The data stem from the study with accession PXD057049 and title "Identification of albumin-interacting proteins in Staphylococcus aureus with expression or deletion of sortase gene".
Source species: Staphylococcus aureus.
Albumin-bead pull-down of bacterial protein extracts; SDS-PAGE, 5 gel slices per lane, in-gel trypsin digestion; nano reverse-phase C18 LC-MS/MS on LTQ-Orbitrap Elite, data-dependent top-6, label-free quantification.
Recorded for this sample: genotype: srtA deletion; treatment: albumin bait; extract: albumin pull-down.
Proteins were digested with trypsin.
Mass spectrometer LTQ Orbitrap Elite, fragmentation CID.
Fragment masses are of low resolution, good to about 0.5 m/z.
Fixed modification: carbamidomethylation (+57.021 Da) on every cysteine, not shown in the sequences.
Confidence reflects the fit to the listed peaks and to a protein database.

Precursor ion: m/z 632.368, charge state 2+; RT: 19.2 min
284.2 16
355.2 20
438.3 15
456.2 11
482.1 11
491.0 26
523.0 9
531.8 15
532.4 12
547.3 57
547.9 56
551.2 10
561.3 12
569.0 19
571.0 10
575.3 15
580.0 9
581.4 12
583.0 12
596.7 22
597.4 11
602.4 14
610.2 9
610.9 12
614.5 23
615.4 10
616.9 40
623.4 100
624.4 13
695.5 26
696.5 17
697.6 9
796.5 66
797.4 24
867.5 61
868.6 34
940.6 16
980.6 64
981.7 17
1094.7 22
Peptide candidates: {"AVIIATGAEYKK": "almost certain"}
Modified residues: none; Chemical formula: C58H98N14O17; Matched intensity: 53%; Bond coverage: 6 of 11; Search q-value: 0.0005; Organism: Staphylococcus aureus; Neutral mass: 1262.721 Da; Residues whose order the peaks leave open: A1-V2, G7-E9, Y10-K12
Assigned peaks:
623.4 precursor-18(2+)
796.5 y7
980.6 y9
867.5 y8
547.3 y10(2+)
868.6 y8+i
695.5 y6
491.0 y9(2+)
797.4 y7+i
981.7 y9+i
284.2 b3
438.3 y3